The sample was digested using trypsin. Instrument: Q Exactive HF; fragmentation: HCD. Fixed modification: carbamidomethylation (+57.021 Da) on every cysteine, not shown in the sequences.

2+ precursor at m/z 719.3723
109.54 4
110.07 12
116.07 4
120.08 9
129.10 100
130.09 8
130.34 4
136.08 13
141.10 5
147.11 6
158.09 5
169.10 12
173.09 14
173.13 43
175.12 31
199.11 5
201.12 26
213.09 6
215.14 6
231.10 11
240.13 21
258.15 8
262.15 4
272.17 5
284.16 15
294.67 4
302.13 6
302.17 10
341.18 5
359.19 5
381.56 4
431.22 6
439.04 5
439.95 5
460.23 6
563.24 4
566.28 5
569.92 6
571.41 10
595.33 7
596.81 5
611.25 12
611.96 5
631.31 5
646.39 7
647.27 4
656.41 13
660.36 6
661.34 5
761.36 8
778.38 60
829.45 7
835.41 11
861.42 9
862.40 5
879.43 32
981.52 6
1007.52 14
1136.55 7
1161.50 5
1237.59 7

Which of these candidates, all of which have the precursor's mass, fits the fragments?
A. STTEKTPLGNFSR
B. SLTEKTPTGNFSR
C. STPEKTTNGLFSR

B
Matched b and y fragment ions: 2 for A, 10 for B and 2 for C.

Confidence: very high, 99%
Assigned peaks: immonium F at 120.08, y1-NH3 at 158.09, a2 at 173.13, y1 at 175.12, int TP at 199.11, b2 at 201.12, int TE-H2O at 213.09, int LT at 215.14, int TE at 231.10, int EK-H2O at 240.13, int EK at 258.15, y2 at 262.15, b3-H2O at 284.16, b3 at 302.17, int TEK-H2O at 341.18, int TEK at 359.19, b4 at 431.22, b6 at 660.36, y7-NH3 at 761.36, y7 at 778.38, y8-H2O at 861.42, y8-NH3 at 862.40, y8 at 879.43, y9 at 1007.52, y10 at 1136.55